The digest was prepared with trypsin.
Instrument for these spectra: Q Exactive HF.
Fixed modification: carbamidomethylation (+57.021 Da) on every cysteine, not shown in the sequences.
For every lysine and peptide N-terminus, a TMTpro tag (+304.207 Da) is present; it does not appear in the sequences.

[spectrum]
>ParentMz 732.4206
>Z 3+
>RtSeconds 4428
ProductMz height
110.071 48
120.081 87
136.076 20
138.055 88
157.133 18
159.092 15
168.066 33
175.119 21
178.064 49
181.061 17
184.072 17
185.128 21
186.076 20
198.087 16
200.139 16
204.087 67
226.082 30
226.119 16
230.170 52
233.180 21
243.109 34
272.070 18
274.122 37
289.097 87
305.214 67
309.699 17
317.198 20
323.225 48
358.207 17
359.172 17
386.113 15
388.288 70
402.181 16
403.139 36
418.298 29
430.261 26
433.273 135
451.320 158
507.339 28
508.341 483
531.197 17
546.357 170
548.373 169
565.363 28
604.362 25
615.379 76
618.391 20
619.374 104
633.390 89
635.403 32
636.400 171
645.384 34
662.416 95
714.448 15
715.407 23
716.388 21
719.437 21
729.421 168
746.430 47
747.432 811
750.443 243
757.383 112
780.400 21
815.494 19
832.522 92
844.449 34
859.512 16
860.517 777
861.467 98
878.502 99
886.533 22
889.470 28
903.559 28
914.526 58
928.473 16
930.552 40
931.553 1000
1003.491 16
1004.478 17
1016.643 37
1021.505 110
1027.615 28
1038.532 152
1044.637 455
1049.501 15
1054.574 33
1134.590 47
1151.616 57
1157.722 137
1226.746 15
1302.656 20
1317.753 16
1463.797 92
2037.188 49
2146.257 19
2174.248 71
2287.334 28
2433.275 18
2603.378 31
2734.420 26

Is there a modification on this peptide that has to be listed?
No.

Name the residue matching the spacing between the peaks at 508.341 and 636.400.
gap=128.059; residue=glutamine (Q); residue mass=128.059

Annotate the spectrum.
internal LA-CO at 157.133, internal LA at 185.128, internal QN at 243.109, internal LC at 274.122, internal CQ at 289.097, cleaved tag at 305.214, internal LCQ at 402.181, internal CQN at 403.139, b1 at 433.273, y1 at 451.320, y2 at 508.341, internal CQNQ at 531.197, b2 at 546.357, b3-H2O at 615.379, y3-H2O at 618.391, y3-NH3 at 619.374, b3 at 633.390, y3 at 636.400, a4 at 719.437, b4-H2O at 729.421, b4 at 747.432, y4 at 750.443, a5 at 832.522, b5 at 860.517, y5-NH3 at 861.467, y5 at 878.502, a6 at 903.559, b6-NH3 at 914.526, b6 at 931.553, a7 at 1016.643, y6-NH3 at 1021.505, b7-NH3 at 1027.615, y6 at 1038.532, b7 at 1044.637, y7-NH3 at 1134.590, y7 at 1151.616, b8 at 1157.722, b9 at 1317.753

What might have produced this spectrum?
QLSNLALLCQNQGK (0.99)

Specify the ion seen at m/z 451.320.
m/z 451.320 is assigned as y1, that is, the last residue (K), charge 1+.